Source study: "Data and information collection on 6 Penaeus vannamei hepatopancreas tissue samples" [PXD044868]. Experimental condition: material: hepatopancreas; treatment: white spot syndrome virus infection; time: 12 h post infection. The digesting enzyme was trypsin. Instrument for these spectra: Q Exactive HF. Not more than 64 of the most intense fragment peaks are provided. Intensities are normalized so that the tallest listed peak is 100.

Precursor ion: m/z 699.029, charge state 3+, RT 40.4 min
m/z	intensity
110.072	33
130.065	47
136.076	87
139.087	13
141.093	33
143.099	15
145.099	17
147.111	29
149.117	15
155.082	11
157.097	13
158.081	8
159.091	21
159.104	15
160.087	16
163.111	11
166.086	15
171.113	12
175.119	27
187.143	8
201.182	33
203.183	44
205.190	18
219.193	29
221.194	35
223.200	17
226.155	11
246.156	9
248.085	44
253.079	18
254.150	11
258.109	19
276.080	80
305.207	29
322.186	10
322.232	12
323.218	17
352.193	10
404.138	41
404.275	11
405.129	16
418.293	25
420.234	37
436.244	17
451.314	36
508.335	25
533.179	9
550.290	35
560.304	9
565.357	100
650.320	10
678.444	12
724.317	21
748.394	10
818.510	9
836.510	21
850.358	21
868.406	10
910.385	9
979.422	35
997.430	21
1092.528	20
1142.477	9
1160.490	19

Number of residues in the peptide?
14 residues long.

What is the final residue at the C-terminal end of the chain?
Residue: lysine (K).

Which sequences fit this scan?
1. [iTRAQ8plex]-DSGC[Carbamidomethyl]WSYVGTIGGK[iTRAQ8plex] - almost certain

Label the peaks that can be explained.
451.314 y1 +K[iTRAQ8plex] | 508.335 y2 +G | 565.357 y3 +G | 678.444 y4 +I | 836.510 y6 +GT | 420.234 b1 +[iTRAQ8plex]-D | 724.317 b4 +SGC[Carbamidomethyl] | 910.385 b5 +W | 997.430 b6 +S | 1160.490 b7 +Y | 246.156 y2-NH3^2+ | 979.422 b6-H2O | 1142.477 b7-H2O | 404.138 GC[Carbamidomethyl]W internal | 136.076 immonium Y | 159.091 immonium W